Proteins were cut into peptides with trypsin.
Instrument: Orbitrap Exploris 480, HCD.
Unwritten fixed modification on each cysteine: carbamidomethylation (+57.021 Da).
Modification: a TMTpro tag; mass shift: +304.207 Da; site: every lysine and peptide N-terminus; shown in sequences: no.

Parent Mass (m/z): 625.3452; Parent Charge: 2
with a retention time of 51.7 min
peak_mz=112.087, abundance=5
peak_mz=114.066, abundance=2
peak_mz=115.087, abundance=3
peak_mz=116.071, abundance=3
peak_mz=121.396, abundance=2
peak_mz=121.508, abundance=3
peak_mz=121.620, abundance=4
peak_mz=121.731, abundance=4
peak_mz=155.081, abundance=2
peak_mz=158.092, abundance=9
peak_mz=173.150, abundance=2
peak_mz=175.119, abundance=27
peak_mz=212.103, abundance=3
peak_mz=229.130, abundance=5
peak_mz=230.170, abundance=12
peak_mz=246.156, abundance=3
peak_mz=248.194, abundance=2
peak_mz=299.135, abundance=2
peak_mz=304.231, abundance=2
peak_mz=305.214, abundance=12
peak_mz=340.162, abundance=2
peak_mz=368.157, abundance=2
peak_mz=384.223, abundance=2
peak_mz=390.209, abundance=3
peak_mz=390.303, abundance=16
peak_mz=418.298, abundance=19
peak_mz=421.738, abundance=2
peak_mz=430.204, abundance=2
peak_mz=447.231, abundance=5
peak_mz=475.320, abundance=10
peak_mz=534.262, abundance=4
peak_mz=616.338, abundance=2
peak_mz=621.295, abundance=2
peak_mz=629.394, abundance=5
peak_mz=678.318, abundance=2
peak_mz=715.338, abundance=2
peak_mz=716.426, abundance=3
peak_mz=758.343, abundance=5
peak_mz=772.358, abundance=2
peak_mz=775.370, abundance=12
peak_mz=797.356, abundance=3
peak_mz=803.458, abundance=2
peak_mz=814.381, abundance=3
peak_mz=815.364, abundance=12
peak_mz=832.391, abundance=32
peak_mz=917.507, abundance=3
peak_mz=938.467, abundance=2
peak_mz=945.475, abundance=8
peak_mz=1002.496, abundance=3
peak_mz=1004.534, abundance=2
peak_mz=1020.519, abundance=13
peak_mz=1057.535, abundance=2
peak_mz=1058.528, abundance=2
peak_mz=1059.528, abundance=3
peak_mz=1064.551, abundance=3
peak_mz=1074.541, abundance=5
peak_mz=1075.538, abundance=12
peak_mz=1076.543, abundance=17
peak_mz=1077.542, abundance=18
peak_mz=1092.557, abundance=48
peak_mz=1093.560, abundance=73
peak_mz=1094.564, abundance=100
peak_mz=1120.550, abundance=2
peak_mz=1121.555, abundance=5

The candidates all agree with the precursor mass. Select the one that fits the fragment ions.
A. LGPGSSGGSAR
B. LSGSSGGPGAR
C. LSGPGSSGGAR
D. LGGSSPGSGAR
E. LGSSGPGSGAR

Choice A (LGPGSSGGSAR). Number of matched b and y ions: 16 for A, 6 for B, 9 for C, 10 for D and 10 for E.

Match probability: 99%
Interpreted peaks:
y1 +R: 175.119
y2 +A: 246.156
y4 +GS: 390.209
y5 +G: 447.231
y6 +S: 534.262
y7 +S: 621.295
y8 +G: 678.318
y9 +P: 775.370
y10 +G: 832.391
b1 +L: 418.298
b2 +G: 475.320
b4 +PG: 629.394
b5 +S: 716.426
b6 +S: 803.458
b8 +GG: 917.507
b9 +S: 1004.534
y1-NH3: 158.092
y2-NH3: 229.130
y5-NH3: 430.204
y9-NH3: 758.343
y10-H2O: 814.381
y10-NH3: 815.364
a1: 390.303
p-H2O 2+: 616.338
int. GPG: 212.103
int. GPGS: 299.135
immonium R-NH3: 112.087
intact tag: 305.214